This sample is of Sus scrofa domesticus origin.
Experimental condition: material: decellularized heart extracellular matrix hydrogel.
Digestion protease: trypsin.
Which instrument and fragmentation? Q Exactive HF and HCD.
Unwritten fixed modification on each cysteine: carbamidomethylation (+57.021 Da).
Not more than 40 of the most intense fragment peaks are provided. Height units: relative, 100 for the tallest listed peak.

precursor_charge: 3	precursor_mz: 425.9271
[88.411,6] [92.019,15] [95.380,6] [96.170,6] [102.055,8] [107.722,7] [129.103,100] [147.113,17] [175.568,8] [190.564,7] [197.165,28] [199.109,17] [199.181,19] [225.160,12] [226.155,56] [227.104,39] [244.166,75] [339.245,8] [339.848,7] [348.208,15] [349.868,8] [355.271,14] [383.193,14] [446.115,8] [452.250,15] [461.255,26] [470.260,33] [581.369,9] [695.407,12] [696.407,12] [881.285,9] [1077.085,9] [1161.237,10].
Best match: KLLPEPKPEPK - 99%
Chemical formula: C60H102N14O16 | Precursor mass error: -0.3 ppm | Matched intensity: 62% | Cleavages seen: 5 of 10 | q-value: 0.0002 | Measured neutral mass: 1274.759 Da
Fragment ions:
129.10 y1-18
244.17 y2
226.16 y2-18
470.26 y4
461.26 y8^2
147.11 y1
452.25 y4-18
348.21 y6^2
355.27 b3
225.16 b2-17
695.41 y6
581.37 b5
102.06 E immonium